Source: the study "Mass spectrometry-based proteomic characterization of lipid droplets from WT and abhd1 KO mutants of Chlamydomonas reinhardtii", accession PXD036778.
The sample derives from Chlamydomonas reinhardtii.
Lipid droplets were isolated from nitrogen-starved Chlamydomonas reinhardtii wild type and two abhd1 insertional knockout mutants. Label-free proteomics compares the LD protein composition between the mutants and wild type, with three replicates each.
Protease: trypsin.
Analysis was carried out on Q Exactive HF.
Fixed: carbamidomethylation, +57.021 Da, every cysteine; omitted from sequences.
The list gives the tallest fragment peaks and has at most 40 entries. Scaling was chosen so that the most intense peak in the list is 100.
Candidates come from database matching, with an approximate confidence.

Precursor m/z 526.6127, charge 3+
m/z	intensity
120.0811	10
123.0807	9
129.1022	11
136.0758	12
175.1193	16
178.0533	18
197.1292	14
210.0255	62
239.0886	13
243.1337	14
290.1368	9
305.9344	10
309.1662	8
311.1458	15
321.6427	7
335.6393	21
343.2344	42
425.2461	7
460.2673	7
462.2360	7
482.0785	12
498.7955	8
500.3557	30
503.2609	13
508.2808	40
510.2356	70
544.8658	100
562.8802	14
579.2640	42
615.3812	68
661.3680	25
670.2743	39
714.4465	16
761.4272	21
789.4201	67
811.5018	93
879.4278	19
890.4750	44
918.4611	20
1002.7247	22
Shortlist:
  TRHDCPPVDLLVR (99%)
Formula: C67H112N22O20S; Monoisotopic mass: 1576.8144 Da; Mass error: +1.2 ppm; Matched intensity: 33%; Source protein: Alkyl transferase (CHLRE_06g263289v5, A0A2K3DMU4); Location: 206-218; Taxon: Chlamydomonas reinhardtii
Peak identities: 175.1193 is y1+ +R, 500.3557 is y4+ +LLV, 615.3812 is y5+ +D, 714.4465 is y6+ +V, 811.5018 is y7+ +P, 510.2356 is b4+, 670.2743 is b5+ +C, 335.6393 is b5++